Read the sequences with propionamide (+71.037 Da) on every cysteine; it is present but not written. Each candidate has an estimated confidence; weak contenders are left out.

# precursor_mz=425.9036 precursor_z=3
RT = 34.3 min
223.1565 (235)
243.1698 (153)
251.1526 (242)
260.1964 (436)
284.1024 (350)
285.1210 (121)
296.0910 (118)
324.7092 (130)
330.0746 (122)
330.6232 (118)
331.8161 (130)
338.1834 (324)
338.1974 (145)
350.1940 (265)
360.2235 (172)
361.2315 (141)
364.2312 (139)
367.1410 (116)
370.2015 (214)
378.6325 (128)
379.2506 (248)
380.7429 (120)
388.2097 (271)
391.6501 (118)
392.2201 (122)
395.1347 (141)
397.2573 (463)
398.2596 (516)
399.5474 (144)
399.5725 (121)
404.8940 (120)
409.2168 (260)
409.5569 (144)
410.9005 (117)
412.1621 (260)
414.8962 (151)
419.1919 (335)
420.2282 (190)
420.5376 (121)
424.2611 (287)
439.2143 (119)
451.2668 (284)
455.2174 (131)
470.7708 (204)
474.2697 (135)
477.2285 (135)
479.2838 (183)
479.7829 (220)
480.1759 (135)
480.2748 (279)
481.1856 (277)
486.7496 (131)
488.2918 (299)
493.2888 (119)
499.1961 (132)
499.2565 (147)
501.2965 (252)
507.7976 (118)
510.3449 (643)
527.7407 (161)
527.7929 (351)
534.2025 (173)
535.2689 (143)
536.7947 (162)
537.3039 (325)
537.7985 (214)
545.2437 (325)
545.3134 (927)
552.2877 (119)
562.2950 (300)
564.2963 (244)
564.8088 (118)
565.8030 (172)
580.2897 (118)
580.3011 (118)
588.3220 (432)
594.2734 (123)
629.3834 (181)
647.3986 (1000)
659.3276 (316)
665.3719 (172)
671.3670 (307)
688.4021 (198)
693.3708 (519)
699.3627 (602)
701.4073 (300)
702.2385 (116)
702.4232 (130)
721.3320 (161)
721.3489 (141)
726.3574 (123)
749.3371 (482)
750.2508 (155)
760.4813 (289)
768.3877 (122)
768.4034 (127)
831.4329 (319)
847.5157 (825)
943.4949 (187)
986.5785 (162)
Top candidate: WNQSLHLHLK
Est. probability: 99%
Chemical formula: C59H90N18O14; Monoisotopic mass: 1274.6884 Da; Mass error: +0.5 ppm; Intensity explained: 36%; Bond coverage: 8 of 9; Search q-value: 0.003; Taxon: Homo sapiens; Cleavage: one end was not made by the enzyme
Fragment assignments: 243.17 = y2-NH3; 260.20 = y2; 284.10 = b2-NH3; 338.18 = internal SLH; 380.74 = y6++; 388.21 = internal HLH; 397.26 = y3; 412.16 = b3-NH3; 420.23 = precursor-NH3+++; 424.26 = y7++; 451.27 = internal SLHL; 479.28 = y8-H2O++; 479.78 = y8-NH3++; 488.29 = y8++; 499.20 = b4-NH3; 501.30 = internal LHLH; 510.34 = y4; 536.79 = y9-NH3++; 545.31 = y9++; 647.40 = y5; 749.34 = b6-NH3; 760.48 = y6; 847.52 = y7

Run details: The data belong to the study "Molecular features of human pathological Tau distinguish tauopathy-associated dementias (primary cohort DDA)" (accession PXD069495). The sample derives from Homo sapiens. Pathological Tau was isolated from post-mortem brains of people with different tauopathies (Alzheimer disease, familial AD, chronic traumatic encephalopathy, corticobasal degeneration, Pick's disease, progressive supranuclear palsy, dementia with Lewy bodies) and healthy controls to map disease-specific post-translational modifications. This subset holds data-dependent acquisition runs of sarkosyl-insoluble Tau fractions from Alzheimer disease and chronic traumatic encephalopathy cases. Sample details: material: cerebral cortex; clinical group: chronic traumatic encephalopathy; extract: sarkosyl-insoluble fraction. enzyme=trypsin. The instrument in this experiment was timsTOF Pro.